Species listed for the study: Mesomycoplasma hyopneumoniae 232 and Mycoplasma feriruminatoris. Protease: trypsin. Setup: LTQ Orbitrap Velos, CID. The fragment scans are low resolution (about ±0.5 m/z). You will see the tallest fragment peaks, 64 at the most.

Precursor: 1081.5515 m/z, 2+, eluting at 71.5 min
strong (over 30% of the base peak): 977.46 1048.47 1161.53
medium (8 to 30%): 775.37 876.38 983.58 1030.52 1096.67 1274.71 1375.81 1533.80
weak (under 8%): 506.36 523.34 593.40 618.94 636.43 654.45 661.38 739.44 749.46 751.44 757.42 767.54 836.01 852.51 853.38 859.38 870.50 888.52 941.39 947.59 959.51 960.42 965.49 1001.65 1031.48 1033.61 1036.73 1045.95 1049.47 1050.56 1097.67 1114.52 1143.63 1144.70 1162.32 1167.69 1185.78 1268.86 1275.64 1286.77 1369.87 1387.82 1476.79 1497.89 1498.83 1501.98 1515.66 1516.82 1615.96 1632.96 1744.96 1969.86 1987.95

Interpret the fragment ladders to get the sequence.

With m/z 1081.5515 and charge 2+, the precursor has a neutral mass of 2161.088 Da.

y ladder, starting at 19.018 for water plus a proton, read from the C-terminus:
y? 661.38: +642.36 = a gap (residues unknown)
y? 775.37: +113.99 = N
y? 876.38: +101.01 = T
y? 977.46: +101.08 = T
y? 1048.47: +71.01 = A
y? 1161.53: +113.06 = L/I
y? 1274.71: +113.18 = L/I
y? 1375.81: +101.10 = T
y? 1476.79: +100.98 = T
y? 1533.80: +57.01 = G
y? 1632.96: +99.16 = V
From the final y ion to the whole peptide (MH+): 529.14 = a gap (residues unknown)

Starting from a proton (1.007), the b series reads from the N-terminus:
b? 888.52: +887.51 = a gap (residues unknown)
b? 1001.65: +113.13 = L/I
b? 1185.78: +184.13 = possibly A + L/I, or P + S
b? 1286.77: +100.99 = T
b? 1387.82: +101.05 = T
b? 1501.98: +114.16 = N
b? 1615.96: +113.98 = N
b? 1744.96: +129.00 = E
b? 1987.95: +242.99 = possibly D + K/Q, or E + N, or G + W, or R + S
Remaining mass between the last b ion and MH+ - H2O: 156.14 = R

Reading, N- to C-terminus: <529.14>VGTTLLATTNNE<242.99>R (unresolved stretches are given as masses). L stands for leucine or isoleucine, which have the same mass.

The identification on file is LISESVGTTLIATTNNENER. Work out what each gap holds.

- LISES: calculated 529.275, observed 529.14
- NE: calculated 243.086, observed 242.99
Calculated mass 2161.086 Da; observed 2161.088 Da.

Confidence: very strong
Identified fragments: 661.38: y5, 767.54: y14^2+, 775.37: y6, 859.38: y7-NH3, 870.50: b9-H2O, 876.38: y7, 888.52: b9, 977.46: y8, 983.58: b10-H2O, 1001.65: b10, 1030.52: y9-H2O, 1048.47: y9, 1049.47: y9 iso1, 1096.67: b11-H2O, 1143.63: y10-H2O, 1144.70: y10-NH3, 1161.53: y10, 1167.69: b12-H2O, 1185.78: b12, 1268.86: b13-H2O, 1274.71: y11, 1275.64: y11 iso1, 1286.77: b13, 1369.87: b14-H2O, 1375.81: y12, 1387.82: b14, 1476.79: y13, 1501.98: b15, 1533.80: y14, 1615.96: b16, 1632.96: y15, 1744.96: b17, 1987.95: b19